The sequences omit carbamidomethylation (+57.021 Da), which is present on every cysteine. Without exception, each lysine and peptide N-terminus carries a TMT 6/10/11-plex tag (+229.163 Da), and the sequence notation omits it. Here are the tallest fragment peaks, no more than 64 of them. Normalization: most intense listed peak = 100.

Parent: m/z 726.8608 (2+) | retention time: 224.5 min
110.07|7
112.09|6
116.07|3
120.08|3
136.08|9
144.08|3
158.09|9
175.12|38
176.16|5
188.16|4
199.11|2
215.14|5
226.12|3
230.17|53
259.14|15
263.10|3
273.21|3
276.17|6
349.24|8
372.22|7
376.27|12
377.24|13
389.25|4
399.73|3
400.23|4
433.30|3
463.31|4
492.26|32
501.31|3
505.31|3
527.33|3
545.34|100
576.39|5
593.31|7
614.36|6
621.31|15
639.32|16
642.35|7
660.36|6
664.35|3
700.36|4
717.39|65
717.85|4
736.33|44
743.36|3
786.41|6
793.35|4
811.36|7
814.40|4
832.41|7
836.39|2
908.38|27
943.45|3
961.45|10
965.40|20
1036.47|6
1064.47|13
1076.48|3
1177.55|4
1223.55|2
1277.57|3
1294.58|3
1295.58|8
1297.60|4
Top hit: FDEN[Deamidated]GDGVITR
Posterior probability: 0.99
Mods: deamidation on N4 | Chemical formula: C59[13C]4H98N15[15N]O23 | Calculated monoisotopic mass: 1451.7095 Da | Intensity explained: 80% | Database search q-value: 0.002 | Source protein: Uncharacterized protein (CHLRE_17g705000v5, A8IPQ9) | Residues: 557-567 | Protein's organism: Chlamydomonas reinhardtii | Neutral mass: 1451.707 Da
Ions assigned: immonium R-NH3 112.09, immonium F 120.08, y1-NH3 158.09, y1 175.12, int(IT) 215.14, intact tag 230.17, y2-NH3 259.14, y2 276.17, a1 349.24, y3-NH3 372.22, b1 377.24, y3 389.25, b2 492.26, y5-H2O 527.33, y5 545.34, a3 593.31, b3 621.31, y6-H2O 642.35, y6 660.36, y7-NH3 700.36, y7 717.39, p-H2O^2 717.85, b4 736.33, b5 793.35, y8-H2O 814.40, y8 832.41, b6 908.38, y9-H2O 943.45, y9 961.45, b7 965.40, a8 1036.47, b8 1064.47, y10 1076.48, b9 1177.55

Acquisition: Sample organism: Chlamydomonas reinhardtii. Conditions of this sample: method: TMT 6-plex, Q Exactive Plus. Cleaved with trypsin. How were the ions fragmented? By HCD.